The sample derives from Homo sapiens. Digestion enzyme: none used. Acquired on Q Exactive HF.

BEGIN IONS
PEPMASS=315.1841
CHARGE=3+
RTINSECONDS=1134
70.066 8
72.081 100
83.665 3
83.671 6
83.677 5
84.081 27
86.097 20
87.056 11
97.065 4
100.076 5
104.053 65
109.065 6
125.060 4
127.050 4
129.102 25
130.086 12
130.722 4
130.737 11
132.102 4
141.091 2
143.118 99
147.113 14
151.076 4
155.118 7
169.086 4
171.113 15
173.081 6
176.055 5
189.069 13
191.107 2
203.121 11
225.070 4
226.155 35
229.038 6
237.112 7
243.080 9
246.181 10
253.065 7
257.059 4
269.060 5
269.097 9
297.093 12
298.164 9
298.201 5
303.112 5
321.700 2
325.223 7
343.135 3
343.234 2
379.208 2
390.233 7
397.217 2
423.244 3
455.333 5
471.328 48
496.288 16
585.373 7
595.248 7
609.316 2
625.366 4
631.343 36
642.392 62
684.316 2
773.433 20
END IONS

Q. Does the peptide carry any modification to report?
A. No, nothing to report.

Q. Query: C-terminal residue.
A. Lysine, i.e. K.

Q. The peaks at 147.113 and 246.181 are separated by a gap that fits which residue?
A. Measured gap 99.068 versus residue mass 99.068: a match to valine (V).

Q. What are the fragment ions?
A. 147.113 is y1+; 246.181 is y2+; 471.328 is y4+; 585.373 is y5+; 642.392 is y6+; 321.700 is y6++; 773.433 is y7+; 171.113 is b2+; 129.102 is y1-H2O+; 130.086 is y1-NH3+; 625.366 is y6-NH3+; 143.118 is a2+; 189.069 is internal-MG; 226.155 is internal-PK; 303.112 is internal-MGN; 325.223 is internal-PKV; 397.217 is internal-GNPK; 70.066 is immonium P; 72.081 is immonium V; 84.081 is immonium K-NH3; 87.056 is immonium N; 104.053 is immonium M

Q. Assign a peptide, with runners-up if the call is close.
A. AVMGNPKVK [0.99]

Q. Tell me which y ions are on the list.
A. y1, y2, y4, y5, y6 and y7.

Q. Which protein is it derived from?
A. Hemoglobin subunit delta (HBD, P02042), residues 54 to 62 (not unique: other genes encoding it, 1).

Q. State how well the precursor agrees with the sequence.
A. The calculated m/z equals 315.1846; accordingly, the error equals -1.7 ppm.